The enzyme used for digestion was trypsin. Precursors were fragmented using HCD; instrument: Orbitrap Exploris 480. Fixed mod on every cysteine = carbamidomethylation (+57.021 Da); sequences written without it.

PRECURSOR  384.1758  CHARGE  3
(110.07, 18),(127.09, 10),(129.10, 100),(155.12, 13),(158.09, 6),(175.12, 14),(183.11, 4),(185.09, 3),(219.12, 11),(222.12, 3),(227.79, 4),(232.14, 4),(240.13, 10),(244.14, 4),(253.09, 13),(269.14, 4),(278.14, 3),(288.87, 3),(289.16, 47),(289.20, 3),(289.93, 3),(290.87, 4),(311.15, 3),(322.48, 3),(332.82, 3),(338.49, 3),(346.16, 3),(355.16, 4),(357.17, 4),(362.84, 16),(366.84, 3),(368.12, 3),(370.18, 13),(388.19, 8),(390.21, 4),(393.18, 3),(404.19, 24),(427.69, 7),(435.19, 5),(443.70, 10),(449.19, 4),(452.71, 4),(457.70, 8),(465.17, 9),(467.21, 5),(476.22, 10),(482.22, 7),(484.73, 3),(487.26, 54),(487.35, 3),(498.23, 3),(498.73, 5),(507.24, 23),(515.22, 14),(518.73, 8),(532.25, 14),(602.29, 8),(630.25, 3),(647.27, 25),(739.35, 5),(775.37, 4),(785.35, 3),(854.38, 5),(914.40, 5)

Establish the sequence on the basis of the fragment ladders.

Since the precursor at m/z 384.1758 has charge 3+, its neutral mass is 1149.506 Da.

The y series is read from the C-terminus and starts from water plus a proton (19.018):
y1 175.12: +156.10 = R
y2 232.14: +57.02 = G
y3 289.16: +57.02 = G
y4 404.19: +115.03 = D
y5 532.25: +128.06 = Q
y6 647.27: +115.02 = D
y7 775.37: +128.10 = K
Subtracting the last y ion from MH+: 375.14 = a gap of unknown composition

That gives [375.14 Da]KDQDGGR; these steps do not settle the rest.

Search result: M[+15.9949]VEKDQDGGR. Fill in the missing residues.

The gap of 375.14 is M[+15.9949]VE, calculated 375.146.
Total: 1149.508 Da calculated, 1149.506 Da from the precursor.

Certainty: very strong
Marked peaks: 175.12 (y(1)), 232.14 (y(2)), 289.16 (y(3)), 404.19 (y(4)), 532.25 (y(5)), 647.27 (y(6)), 775.37 (y(7)), 388.19 (y(7)++), 452.71 (y(8)++), 158.09 (y(1)-NH3), 515.22 (y(5)-NH3), 630.25 (y(6)-NH3), 443.70 (y(8)-H2O++), 183.11 (b(2)-CH4SO), 219.12 (a(2)), 362.84 (precursor-CH4SO+++)